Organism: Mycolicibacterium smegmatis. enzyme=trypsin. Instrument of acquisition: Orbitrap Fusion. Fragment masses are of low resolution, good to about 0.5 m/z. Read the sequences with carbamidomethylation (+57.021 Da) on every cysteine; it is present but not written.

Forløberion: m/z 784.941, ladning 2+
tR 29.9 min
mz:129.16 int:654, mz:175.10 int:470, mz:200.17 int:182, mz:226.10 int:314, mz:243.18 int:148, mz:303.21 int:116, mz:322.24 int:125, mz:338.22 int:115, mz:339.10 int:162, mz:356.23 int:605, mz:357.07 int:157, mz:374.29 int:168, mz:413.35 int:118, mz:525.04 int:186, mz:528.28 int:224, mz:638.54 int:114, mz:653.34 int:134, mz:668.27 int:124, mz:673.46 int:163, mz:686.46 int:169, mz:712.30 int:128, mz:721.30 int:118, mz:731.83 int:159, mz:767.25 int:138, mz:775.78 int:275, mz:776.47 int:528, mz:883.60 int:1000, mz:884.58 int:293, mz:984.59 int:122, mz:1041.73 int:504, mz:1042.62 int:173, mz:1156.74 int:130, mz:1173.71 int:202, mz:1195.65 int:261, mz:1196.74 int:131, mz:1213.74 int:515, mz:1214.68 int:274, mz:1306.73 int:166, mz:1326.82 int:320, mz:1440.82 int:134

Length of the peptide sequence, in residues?
15 residues.

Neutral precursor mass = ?
In daltons, 1567.867, from (m/z − 1.00728) × 2.

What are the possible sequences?
1) KNIGDGTPLGLEAKR | 99%

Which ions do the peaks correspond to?
* 175.10 = y1+
* 226.10 = b2-NH3+
* 243.18 = b2+
* 303.21 = y2+
* 338.22 = b3-H2O+
* 356.23 = b3+
* 357.07 = b3+ iso1
* 374.29 = y3+
* 413.35 = b4+
* 528.28 = b5+
* 673.46 = y6+
* 686.46 = b7+
* 721.30 = y14++
* 775.78 = parent-H2O++
* 883.60 = y8+
* 884.58 = y8+ iso1
* 984.59 = y9+
* 1041.73 = y10+
* 1042.62 = y10+ iso1
* 1156.74 = y11+
* 1195.65 = b12+
* 1196.74 = b12+ iso1
* 1213.74 = y12+
* 1214.68 = y12+ iso1
* 1326.82 = y13+
* 1440.82 = y14+